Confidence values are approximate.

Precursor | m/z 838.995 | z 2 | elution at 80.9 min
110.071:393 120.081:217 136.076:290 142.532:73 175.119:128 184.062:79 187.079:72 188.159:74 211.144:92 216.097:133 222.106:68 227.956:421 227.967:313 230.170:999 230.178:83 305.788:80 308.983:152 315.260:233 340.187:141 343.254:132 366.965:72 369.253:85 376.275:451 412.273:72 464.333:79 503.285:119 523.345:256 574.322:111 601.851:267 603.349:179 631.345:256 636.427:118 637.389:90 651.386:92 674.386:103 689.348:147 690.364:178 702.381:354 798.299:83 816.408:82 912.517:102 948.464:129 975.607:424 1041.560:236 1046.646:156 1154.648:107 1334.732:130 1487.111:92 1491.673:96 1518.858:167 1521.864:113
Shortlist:
* [TMT6plex]-IC[Carbamidomethyl]QAPLEIFK[TMT6plex]: 0.99
Mods: a TMT 6/10/11-plex tag on the N-terminus, carbamidomethylation on C2 and a TMT 6/10/11-plex tag on K10 | Chemical formula: C72[13C]8H131N15[15N]2O19S | Calculated monoisotopic mass: 1675.9737 Da
Annotated peaks:
ion	m/z
imm. F	120.081
tag ion	230.170
a1	315.260
PLE internal	340.187
b1	343.254
y1	376.275
b2	503.285
y2	523.345
a3	603.349
b3	631.345
y3	636.427
a4	674.386
b4	702.381
b6	912.517
y6	975.607
b7	1041.560
y7	1046.646
b8	1154.648
y9	1334.732

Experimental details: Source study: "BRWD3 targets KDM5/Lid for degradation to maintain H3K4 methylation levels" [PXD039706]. The analysed material came from Drosophila melanogaster. Sample conditions: material: embryos; time: 18-24 h after egg laying; extract: anti-HA immunoprecipitation; mixed conditions: BRWD3-HA IP and Oregon-R control IP, 3 replicates each. The protein sample was treated with trypsin for digestion. MS/MS on Orbitrap Fusion, fragmentation by HCD.